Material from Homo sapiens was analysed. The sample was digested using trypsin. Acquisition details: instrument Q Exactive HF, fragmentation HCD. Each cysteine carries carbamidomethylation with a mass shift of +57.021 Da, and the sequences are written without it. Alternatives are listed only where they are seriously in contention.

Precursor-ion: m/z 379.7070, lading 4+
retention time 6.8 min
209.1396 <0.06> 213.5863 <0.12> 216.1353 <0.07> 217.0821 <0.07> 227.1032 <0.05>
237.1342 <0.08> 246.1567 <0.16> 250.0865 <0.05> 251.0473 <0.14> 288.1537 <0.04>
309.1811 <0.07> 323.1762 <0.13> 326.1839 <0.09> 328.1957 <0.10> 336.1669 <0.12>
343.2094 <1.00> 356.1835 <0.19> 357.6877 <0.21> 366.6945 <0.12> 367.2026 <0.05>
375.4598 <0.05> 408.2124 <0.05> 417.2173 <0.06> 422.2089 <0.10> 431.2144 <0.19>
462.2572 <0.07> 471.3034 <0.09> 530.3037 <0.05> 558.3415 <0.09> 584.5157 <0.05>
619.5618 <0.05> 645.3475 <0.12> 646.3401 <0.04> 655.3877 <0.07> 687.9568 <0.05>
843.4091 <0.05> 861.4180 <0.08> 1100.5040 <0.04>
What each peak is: {"246.16": "y2 +AR", "343.21": "y3 +P", "471.30": "y4 +K", "558.34": "y5 +S", "655.39": "y6 +P", "328.20": "y6^2+", "237.13": "b2 +HV", "645.35": "b5 +HAK[Lactyl]", "323.18": "b5^2+", "366.69": "b6^2+ +S", "861.42": "b7 +E", "431.21": "b7^2+", "326.18": "y3-NH3", "356.18": "b3-H2O", "357.69": "b6-H2O^2+", "843.41": "b7-H2O", "422.21": "b7-H2O^2+", "209.14": "a2", "216.14": "int. SK", "217.08": "int. SE", "227.10": "int. EP", "288.15": "int. K[Lactyl]S"}
Leading candidate: HVHAK[Lactyl]SEPSKPAR
How sure: 90%
Modifications: lactylation on K5
Formula: C65H106N22O20
Precursor error: +2.3 ppm
Matched intensity: 75%
Organism: Homo sapiens
Precursor neutral mass: 1514.799 Da